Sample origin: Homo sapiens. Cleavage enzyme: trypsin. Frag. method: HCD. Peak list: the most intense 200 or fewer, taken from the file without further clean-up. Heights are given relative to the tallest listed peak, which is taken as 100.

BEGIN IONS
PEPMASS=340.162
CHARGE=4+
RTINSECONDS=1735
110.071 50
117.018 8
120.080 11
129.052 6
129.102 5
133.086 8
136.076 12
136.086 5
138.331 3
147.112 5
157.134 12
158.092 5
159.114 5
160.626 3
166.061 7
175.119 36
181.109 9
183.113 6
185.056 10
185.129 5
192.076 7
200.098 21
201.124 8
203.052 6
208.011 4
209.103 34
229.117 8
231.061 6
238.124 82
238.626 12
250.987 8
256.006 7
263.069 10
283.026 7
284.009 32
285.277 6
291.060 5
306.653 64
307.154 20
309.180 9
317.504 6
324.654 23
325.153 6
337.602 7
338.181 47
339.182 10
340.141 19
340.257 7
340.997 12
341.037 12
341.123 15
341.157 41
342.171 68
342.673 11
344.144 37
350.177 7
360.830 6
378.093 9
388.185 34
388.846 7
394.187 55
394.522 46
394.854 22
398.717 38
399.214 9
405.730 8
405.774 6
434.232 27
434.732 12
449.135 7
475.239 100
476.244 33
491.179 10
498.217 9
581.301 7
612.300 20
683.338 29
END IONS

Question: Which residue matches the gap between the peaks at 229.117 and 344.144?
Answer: The two peaks differ by 115.027; this matches aspartate (D), residue mass 115.027.

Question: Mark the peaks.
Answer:
175.119  y1
338.181  y2
475.239  y3
238.124  y3^2+
612.300  y4
306.653  y4^2+
683.338  y5
342.171  y5^2+
398.717  y6^2+
434.232  y7^2+
229.117  b2
344.144  b3
491.179  b4
158.092  y1-NH3
498.217  b5-CH4SO
201.124  a2
157.134  int AI-CO
181.109  int AH-CO
185.129  int AI
209.103  int AH
231.061  int DD
263.069  int DM[+15.9949]
378.093  int DDM[+15.9949]
449.135  int DDM[+15.9949]A
110.071  immonium H
136.076  immonium Y
238.626  y3^2+ M+1
307.154  y4^2+ M+1
339.182  y2 M+1
342.673  y5^2+ M+1
434.732  y7^2+ M+1
476.244  y3 M+1

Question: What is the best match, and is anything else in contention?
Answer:
1. LDDM[+15.9949]AIAHHYR | 99%